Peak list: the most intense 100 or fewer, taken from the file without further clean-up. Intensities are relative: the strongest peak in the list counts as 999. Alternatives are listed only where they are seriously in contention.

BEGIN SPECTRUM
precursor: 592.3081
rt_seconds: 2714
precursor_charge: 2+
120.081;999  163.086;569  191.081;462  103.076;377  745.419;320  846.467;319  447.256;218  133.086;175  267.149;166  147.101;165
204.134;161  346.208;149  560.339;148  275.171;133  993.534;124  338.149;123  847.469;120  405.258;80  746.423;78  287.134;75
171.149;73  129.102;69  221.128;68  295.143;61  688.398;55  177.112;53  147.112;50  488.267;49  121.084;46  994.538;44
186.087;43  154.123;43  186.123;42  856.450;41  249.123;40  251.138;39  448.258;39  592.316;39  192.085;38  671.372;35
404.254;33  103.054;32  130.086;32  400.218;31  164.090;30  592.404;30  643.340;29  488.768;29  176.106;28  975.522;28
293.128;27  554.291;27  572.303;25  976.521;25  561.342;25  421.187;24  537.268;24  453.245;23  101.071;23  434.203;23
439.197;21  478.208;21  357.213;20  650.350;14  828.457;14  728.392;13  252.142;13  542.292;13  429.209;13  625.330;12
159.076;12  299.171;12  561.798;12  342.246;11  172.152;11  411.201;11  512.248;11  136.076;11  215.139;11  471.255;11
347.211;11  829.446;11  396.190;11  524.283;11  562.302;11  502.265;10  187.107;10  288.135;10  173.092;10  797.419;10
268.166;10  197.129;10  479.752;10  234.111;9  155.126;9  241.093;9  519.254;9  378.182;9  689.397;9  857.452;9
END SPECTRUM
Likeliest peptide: (carb)-FFTGQITAAGK - 0.90
Modifications: carbamylation on the N-terminus | Formula: C54H82N14O16 | Calculated mass: 1182.6033 Da | Backbone bonds with an ion: 10 of 10 | From protein: NAD(P) transhydrogenase, mitochondrial (Nnt, Q61941) | Protein positions: 214-224 | Measured neutral mass: 1182.602 Da
Fragment matches: 101.07 -> immonium Q, 120.08 -> immonium F, 121.08 -> immonium F isotope, 129.10 -> y_1-H2O, 130.09 -> y_1-NH3, 147.11 -> y_1, 159.08 -> TG internal, 163.09 -> a_1, 164.09 -> a_1 isotope, 173.09 -> TA internal, 186.09 -> GQ internal, 186.12 -> y_2-H2O, 187.11 -> y_2-NH3, 191.08 -> b_1, 192.09 -> b_1 isotope, 197.13 -> IT-H2O internal, 204.13 -> y_2, 215.14 -> IT internal, 221.13 -> FT-CO internal, 249.12 -> FT internal, 275.17 -> y_3, 287.13 -> TGQ internal, 288.14 -> TGQ internal isotope, 299.17 -> GQI internal, 338.15 -> b_2, 346.21 -> y_4, 347.21 -> y_4 isotope, 357.21 -> ITAA internal, 400.22 -> TGQI internal, 411.20 -> a_3, 421.19 -> b_3-H2O, 434.20 -> FTGQ internal, 439.20 -> b_3, 447.26 -> y_5, 448.26 -> y_5 isotope, 478.21 -> b_4-H2O, 488.27 -> y_10-H2O++, 488.77 -> y_10-H2O++ isotope, 560.34 -> y_6, 561.34 -> y_6 isotope, 671.37 -> y_7-NH3, 688.40 -> y_7, 689.40 -> y_7 isotope, 728.39 -> y_8-NH3, 745.42 -> y_8, 746.42 -> y_8 isotope, 828.46 -> y_9-H2O, 829.45 -> y_9-NH3, 846.47 -> y_9, 847.47 -> y_9 isotope, 975.52 -> y_10-H2O, 976.52 -> y_10-H2O isotope, 993.53 -> y_10, 994.54 -> y_10 isotope

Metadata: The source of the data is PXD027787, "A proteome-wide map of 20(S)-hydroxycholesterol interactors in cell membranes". Source species: Mus musculus. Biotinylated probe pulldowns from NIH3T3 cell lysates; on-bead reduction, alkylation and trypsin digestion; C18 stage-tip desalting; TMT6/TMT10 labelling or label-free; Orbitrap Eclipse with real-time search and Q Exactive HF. The sample: strain: NIH3T3; material: cell lysate; extract: biotinylated 20(S)-hydroxycholesterol probe pulldown. The proteins were cleaved with trypsin. How were the ions fragmented? By HCD.